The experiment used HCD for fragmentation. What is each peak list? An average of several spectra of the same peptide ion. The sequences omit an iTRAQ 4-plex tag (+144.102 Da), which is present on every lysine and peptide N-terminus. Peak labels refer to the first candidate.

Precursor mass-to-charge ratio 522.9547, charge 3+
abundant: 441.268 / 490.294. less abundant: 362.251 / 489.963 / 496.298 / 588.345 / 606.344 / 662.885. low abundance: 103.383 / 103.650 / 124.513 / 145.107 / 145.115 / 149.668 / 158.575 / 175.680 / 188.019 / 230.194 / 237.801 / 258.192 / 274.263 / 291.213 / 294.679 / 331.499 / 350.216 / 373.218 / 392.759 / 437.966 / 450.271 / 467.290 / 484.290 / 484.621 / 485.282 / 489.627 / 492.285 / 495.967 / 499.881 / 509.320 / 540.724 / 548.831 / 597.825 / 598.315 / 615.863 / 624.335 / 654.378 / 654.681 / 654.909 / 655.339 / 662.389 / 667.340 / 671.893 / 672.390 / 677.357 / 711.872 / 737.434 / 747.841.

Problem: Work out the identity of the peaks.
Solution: y1 at 291.213 | y2 at 362.251 | y4 at 588.345 | y4(2+) at 294.679 | y9(2+) at 597.825 | y10(2+) at 655.339 | b1 at 258.192 | b2 at 373.218 | b5(2+) at 350.216 | y8-H3PO4(2+) at 492.285 | y9-H3PO4(2+) at 548.831 | y10-H3PO4(2+) at 606.344 | b7-H3PO4(2+) at 441.268 | a1 at 230.194 | precursor-H3PO4(3+) at 490.294 | cleaved tag at 145.107

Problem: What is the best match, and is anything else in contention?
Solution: IDIGRLS(ph)PEAK [99%]

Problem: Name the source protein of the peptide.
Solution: Tuberin (Tsc2, Q61037), residues 1406 to 1416.

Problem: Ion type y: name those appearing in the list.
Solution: y1, y2, y4, y9 and y10.

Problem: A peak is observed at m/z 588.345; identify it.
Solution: m/z 588.345 is identified as y4, representing the last 4 residues (PEAK), charge 1+.